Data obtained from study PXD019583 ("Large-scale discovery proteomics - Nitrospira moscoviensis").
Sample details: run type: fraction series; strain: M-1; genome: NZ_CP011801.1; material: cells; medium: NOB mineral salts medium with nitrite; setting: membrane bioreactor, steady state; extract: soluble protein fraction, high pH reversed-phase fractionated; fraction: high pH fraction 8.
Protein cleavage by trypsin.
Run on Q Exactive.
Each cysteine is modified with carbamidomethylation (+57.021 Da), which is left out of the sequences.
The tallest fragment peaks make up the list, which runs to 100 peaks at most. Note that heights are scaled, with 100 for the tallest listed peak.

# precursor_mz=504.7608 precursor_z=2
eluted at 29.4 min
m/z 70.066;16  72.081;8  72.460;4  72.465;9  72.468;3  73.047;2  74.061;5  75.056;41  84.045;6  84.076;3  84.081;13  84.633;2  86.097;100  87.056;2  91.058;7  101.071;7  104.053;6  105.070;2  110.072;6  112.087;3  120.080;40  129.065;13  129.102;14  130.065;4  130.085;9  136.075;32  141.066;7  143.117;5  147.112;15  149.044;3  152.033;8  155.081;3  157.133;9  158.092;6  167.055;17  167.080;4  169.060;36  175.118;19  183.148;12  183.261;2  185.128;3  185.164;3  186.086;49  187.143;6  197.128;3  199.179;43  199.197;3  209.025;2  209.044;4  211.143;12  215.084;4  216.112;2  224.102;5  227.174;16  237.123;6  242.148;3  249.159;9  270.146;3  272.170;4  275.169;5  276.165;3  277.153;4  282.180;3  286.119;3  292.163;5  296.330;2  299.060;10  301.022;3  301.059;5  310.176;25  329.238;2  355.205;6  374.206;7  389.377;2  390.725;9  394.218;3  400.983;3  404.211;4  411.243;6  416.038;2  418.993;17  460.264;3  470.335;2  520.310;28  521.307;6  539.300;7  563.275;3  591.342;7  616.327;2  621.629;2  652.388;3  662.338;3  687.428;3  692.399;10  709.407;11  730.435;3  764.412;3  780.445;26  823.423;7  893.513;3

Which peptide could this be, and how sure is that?
- GQMTAPIYK [confident]

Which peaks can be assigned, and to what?
Imm-P 70.066
Imm-T 74.061
Imm-Q-NH3 84.045
Imm-K-NH3 84.081
Imm-L/I 86.097
Imm-Q 101.071
Imm-M 104.053
y1-H2O 129.102
y1-NH3 130.085
Imm-Y 136.075
y1 147.112
a2 158.092
b2-NH3 169.060
b2 186.086
internal TAP 270.146
internal API 282.180
y2-H2O 292.163
y2 310.176
internal PIY 374.206
y4 520.310
y5 591.342
y6 692.399
y7 823.423
Probably mixed in: LLAGLQHVR, charge 2, m/z 503.81; its peaks: y1 175.118, b2 227.174, y3 411.243, y4 539.300, y5 652.388, y6 709.407, y7 780.445